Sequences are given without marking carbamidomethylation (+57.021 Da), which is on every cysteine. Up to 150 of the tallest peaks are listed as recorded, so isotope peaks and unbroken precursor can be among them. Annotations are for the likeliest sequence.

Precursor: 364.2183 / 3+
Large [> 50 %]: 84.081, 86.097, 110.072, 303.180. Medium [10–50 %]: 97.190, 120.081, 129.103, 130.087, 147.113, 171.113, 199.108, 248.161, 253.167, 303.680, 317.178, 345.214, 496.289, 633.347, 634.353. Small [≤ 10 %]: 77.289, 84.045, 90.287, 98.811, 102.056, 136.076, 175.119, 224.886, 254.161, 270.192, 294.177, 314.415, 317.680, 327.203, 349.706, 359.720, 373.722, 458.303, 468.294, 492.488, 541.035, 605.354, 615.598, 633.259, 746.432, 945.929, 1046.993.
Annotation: y1 (147.113) | y2 (248.161) | y3 (345.214) | y4 (458.303) | b2 (270.192) | b4 (496.289) | b5 (633.347) | b5(2+) (317.178) | b6 (746.432) | b6(2+) (373.722) | y1-18 (129.103) | y1-17 (130.087) | y3-18 (327.203) | b2-17 (253.167) | b3-18(2+) (175.119) | a4 (468.294) | a5 (605.354) | internal PT-28 (171.113) | internal PT (199.108) | internal RP (254.161) | Imm-E-18 (84.045) | Imm-K-17 (84.081) | Imm-L/I (86.097) | Imm-E (102.056) | Imm-H (110.072) | b5(2+)+i (317.680) | b5+i (634.353)
Likeliest peptide: LRPEHLPTK
Chance of being right: 99%
Mods: none
Calculated mass: 1089.6295 Da
Error: +3.3 ppm
Matched intensity: 77%
Backbone bonds with an ion: 6 of 8
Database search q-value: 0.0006
Order not fixed by the main ion series: L1-R2, P3-E4

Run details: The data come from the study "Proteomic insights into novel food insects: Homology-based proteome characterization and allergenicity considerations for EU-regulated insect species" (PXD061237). Conditions of this sample: material: dried whole insect powder. Digested with trypsin. The instrument was Q Exactive HF.